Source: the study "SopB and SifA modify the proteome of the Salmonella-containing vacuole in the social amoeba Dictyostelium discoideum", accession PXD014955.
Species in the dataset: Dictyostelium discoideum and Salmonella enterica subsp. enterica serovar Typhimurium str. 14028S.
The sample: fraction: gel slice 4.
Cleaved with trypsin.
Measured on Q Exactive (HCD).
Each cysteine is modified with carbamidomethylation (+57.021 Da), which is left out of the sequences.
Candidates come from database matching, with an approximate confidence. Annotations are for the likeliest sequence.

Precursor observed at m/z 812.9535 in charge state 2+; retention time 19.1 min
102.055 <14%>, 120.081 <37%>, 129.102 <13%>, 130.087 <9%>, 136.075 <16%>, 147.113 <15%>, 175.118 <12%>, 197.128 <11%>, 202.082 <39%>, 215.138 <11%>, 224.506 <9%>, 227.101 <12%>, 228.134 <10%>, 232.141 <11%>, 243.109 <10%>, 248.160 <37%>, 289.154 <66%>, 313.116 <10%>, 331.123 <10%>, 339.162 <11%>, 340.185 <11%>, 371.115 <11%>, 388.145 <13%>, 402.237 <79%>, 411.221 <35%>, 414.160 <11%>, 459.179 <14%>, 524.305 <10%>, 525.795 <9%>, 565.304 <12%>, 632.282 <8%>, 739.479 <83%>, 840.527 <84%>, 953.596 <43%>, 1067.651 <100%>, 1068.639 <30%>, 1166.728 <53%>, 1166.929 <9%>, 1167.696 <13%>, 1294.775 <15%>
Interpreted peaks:
175.118: y1+ +R
739.479: y7+
840.527: y8+ +T
953.596: y9+ +L
1067.651: y10+ +N
1166.728: y11+ +V
1294.775: y13+ +GA
202.082: b2+ +NS
331.123: b3+ +E
388.145: b4+ +G
459.179: b5+ +A
313.116: b3-H2O+
371.115: b4-NH3+
197.128: internal PV
215.138: internal LT
228.134: internal NL
102.055: imm. E
First choice: NSEGAVNLTPVLAALR, secure
Formula: C70H121N21O23
Theoretical neutral mass: 1623.8944 Da
Backbone bonds with an ion: 9 of 15
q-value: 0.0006
Observed mass: 1623.892 Da
Order not shown by the fragments: N1-S2, P10-L15